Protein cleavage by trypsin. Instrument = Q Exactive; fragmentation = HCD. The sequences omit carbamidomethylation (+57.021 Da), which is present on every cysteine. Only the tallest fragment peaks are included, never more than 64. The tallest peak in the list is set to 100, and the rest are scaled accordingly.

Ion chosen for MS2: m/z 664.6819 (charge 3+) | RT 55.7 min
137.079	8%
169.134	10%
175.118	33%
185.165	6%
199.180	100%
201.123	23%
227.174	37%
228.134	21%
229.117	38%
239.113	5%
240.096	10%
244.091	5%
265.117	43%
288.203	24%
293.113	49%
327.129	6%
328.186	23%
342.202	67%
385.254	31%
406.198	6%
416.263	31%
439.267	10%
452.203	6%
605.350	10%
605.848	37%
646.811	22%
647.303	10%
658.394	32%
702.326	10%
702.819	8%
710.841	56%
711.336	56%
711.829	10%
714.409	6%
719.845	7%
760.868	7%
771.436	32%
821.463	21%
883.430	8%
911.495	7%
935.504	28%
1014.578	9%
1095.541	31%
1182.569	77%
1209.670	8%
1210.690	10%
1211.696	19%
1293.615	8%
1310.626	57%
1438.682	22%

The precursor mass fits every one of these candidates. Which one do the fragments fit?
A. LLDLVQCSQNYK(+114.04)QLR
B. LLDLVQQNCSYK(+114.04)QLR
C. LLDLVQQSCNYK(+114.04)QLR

Answer C: LLDLVQQSCNYK(+114.04)QLR.

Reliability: 0.99
Labelled peaks: y(1) (175.118) | a(2) (199.180) | internal LD-CO (201.123) | b(2) (227.174) | internal VQ (228.134) | internal LD (229.117) | y(2) (288.203) | internal DLV (328.186) | b(3) (342.202) | y(3) (416.263) | y(9)-H2O 2+ (646.811) | y(9)-NH3 2+ (647.303) | y(4) (658.394) | y(10)-H2O 2+ (710.841) | y(10)-NH3 2+ (711.336) | y(10) 2+ (719.845) | y(11)-NH3 2+ (760.868) | y(5) (821.463) | y(13) 2+ (883.430) | y(6) (935.504) | y(7) (1095.541) | y(8) (1182.569) | y(9) (1310.626) | y(10) (1438.682)